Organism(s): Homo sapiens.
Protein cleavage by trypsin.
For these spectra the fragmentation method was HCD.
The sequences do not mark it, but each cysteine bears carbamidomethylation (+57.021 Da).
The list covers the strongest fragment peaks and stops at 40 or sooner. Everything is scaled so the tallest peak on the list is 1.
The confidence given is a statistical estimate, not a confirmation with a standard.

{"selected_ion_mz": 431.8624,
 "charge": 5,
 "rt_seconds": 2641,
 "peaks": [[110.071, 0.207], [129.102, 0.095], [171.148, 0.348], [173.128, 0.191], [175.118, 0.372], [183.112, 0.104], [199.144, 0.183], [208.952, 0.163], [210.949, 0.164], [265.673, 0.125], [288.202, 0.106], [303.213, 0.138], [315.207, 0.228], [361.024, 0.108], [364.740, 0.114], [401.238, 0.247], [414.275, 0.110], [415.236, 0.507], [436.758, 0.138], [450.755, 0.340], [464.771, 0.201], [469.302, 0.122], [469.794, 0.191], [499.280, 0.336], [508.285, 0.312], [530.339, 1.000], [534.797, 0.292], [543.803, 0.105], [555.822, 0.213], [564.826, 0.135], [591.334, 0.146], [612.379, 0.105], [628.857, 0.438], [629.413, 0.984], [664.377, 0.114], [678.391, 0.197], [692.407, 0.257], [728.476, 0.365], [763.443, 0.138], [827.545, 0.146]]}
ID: APIRLPDHVSIQVVVVQKR as its M+1 isotope (90%)
Modifications: none
Molecular formula: C97H168N30O25
Theoretical neutral mass: 2153.2797 Da
Share of listed intensity explained: 60%
Bonds covered: 9 of 18
Protein match: Alpha-parvin (PARVA, Q9NVD7)
Location: 203-221
Order not shown by the fragments: A1-D7, V9-S10, I11-Q12, V16-Q17
Fragment assignments:
y1 175.118
y2 303.213
y4 530.339
y4++ 265.673
y5 629.413
y5++ 315.207
y6 728.476
y6++ 364.740
y7 827.545
y7++ 414.275
b7 763.443
b8++ 450.755
b10++ 543.803
b12++ 664.377
y5-NH3 612.379
y8-NH3++ 469.794
b10-H2O++ 534.797
int VV-CO 171.148
int VV 199.144
int PIRLPD 692.407
H immonium 110.071